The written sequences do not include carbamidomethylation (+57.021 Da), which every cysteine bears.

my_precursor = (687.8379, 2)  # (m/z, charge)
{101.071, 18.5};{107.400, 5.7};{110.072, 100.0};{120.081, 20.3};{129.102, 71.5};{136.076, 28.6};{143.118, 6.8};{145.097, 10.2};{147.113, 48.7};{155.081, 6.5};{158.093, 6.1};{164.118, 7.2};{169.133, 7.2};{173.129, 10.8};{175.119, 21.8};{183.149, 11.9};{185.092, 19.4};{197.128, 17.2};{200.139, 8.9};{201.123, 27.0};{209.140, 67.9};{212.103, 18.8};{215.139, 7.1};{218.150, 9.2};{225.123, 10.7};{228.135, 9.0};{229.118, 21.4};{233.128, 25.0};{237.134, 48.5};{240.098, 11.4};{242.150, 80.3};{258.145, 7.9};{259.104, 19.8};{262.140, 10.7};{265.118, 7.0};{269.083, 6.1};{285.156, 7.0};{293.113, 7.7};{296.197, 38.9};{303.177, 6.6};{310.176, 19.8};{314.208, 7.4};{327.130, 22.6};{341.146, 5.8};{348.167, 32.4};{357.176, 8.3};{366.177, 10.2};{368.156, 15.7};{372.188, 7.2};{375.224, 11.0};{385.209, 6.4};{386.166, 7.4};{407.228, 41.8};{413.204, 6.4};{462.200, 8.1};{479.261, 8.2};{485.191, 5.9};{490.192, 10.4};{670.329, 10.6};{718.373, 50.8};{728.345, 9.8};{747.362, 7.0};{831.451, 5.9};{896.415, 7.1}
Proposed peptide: HVELPDNYPYK
Assignment confidence: 0.99
Molecular formula: C64H91N15O19; Calculated mass: 1373.6616 Da; Matched intensity: 43%; Species: Saccharomyces cerevisiae; Order not fixed by the main ion series: H1-V2, P5-Y8
Annotated peaks:
{101.071, 18.5} <unassigned>;{107.400, 5.7} <unassigned>;{110.072, 100.0} <Imm-H>;{120.081, 20.3} <unassigned>;{129.102, 71.5} <y1-H2O>;{136.076, 28.6} <Imm-Y>;{143.118, 6.8} <unassigned>;{145.097, 10.2} <unassigned>;{147.113, 48.7} <y1>;{155.081, 6.5} <unassigned>;{158.093, 6.1} <unassigned>;{164.118, 7.2} <unassigned>;{169.133, 7.2} <unassigned>;{173.129, 10.8} <unassigned>;{175.119, 21.8} <unassigned>;{183.149, 11.9} <unassigned>;{185.092, 19.4} <unassigned>;{197.128, 17.2} <unassigned>;{200.139, 8.9} <unassigned>;{201.123, 27.0} <unassigned>;{209.140, 67.9} <a2>;{212.103, 18.8} <unassigned>;{215.139, 7.1} <unassigned>;{218.150, 9.2} <unassigned>;{225.123, 10.7} <unassigned>;{228.135, 9.0} <unassigned>;{229.118, 21.4} <unassigned>;{233.128, 25.0} <unassigned>;{237.134, 48.5} <b2>;{240.098, 11.4} <unassigned>;{242.150, 80.3} <unassigned>;{258.145, 7.9} <unassigned>;{259.104, 19.8} <unassigned>;{262.140, 10.7} <unassigned>;{265.118, 7.0} <unassigned>;{269.083, 6.1} <unassigned>;{285.156, 7.0} <unassigned>;{293.113, 7.7} <unassigned>;{296.197, 38.9} <unassigned>;{303.177, 6.6} <unassigned>;{310.176, 19.8} <y2>;{314.208, 7.4} <unassigned>;{327.130, 22.6} <internal PDN>;{341.146, 5.8} <unassigned>;{348.167, 32.4} <b3-H2O>;{357.176, 8.3} <unassigned>;{366.177, 10.2} <b3>;{368.156, 15.7} <unassigned>;{372.188, 7.2} <unassigned>;{375.224, 11.0} <unassigned>;{385.209, 6.4} <unassigned>;{386.166, 7.4} <unassigned>;{407.228, 41.8} <y3>;{413.204, 6.4} <unassigned>;{462.200, 8.1} <unassigned>;{479.261, 8.2} <b4>;{485.191, 5.9} <unassigned>;{490.192, 10.4} <internal PDNY>;{670.329, 10.6} <unassigned>;{718.373, 50.8} <unassigned>;{728.345, 9.8} <unassigned>;{747.362, 7.0} <unassigned>;{831.451, 5.9} <unassigned>;{896.415, 7.1} <y7>

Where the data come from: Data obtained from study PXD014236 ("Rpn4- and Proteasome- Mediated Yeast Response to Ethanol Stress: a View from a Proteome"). The sample material stems from Saccharomyces cerevisiae. Protein cleavage by trypsin. These spectra were measured on Q Exactive HF.